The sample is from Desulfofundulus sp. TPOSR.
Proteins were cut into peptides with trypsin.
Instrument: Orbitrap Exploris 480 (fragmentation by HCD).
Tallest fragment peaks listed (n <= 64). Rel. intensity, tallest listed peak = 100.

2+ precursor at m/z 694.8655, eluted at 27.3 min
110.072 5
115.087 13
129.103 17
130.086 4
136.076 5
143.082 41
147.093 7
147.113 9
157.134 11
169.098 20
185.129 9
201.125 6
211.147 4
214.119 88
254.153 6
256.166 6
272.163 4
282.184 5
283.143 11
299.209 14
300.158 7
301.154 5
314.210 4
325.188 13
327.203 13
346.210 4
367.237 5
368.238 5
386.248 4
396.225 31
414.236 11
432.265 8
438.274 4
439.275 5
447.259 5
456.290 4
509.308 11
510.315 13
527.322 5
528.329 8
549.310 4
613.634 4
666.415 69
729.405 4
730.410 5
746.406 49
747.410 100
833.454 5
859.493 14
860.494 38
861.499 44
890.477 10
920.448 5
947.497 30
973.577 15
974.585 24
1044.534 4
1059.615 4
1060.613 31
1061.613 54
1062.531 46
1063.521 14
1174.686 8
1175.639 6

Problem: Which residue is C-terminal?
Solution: That is lysine (K).

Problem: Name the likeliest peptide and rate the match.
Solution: AAALDGGGSSGLWVK
Certainty: 99%

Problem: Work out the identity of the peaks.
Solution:
115.087,a2
129.103,y1-18
130.086,y1-17
143.082,b2
147.113,y1
214.119,b3
256.166,internal-AAL
299.209,a4
300.158,internal-ALD
327.203,b4
432.265,y3
833.454,y8
890.477,y9
947.497,y10
1062.531,y11

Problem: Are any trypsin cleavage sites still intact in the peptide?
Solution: There are none.

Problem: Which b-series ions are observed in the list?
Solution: b2, b3 and b4.

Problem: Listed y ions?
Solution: y1, y3, y8, y9, y10 and y11.

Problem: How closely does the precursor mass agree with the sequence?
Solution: The mass error is +4.9 ppm, as the calculated m/z is 694.8621.